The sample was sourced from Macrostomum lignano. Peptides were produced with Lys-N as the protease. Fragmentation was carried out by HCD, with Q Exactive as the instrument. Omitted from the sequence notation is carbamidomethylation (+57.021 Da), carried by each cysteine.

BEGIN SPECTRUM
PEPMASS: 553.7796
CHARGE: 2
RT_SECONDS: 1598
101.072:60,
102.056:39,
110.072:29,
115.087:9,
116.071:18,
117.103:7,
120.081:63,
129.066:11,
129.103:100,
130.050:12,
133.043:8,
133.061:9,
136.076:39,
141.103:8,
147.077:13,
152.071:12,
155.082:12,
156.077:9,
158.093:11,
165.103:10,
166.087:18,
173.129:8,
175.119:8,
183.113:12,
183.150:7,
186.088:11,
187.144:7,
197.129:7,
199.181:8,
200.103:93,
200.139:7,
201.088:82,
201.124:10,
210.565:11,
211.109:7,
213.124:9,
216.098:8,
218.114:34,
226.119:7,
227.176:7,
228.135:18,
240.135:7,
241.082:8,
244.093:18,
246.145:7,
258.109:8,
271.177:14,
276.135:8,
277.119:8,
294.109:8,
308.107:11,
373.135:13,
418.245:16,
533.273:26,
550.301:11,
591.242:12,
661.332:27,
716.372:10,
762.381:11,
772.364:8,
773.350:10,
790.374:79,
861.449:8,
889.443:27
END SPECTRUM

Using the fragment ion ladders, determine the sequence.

The precursor ion (m/z 553.7796, charge 2+) has a neutral mass of 1105.545 Da.

The b-ion series, read from the N-terminus, with a start of 1.007 (one proton):
b2 200.139: +199.132 = a gap that could be A + K
b3 271.177: +71.038 = A
b4 418.245: +147.068 = F
b5 533.273: +115.028 = D
b6 661.332: +128.059 = Q
b7 790.374: +129.042 = E
b8 889.443: +99.069 = V
From: last b ion; to: whole peptide (MH+ - H2O); difference: 199.10 = a gap that could be A + Q

What the steps support is <gap 199.132>AFDQEV<gap 199.10>; they leave the rest open.

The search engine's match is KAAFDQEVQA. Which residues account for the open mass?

- KA: calculated 199.132, observed 199.132
- QA: calculated 199.096, observed 199.10
The whole peptide comes to 1105.540 Da, against 1105.545 measured.

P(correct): 99%
Peak annotations: 218.114: y2, 200.139: b2, 271.177: b3, 418.245: b4, 533.273: b5, 661.332: b6, 790.374: b7, 889.443: b8, 200.103: y2-H2O, 201.088: y2-NH3, 183.113: b2-NH3, 772.364: b7-H2O, 773.350: b7-NH3, 762.381: a7, 861.449: a8, 373.135: int DQE, 101.072: immonium Q, 102.056: immonium E, 120.081: immonium F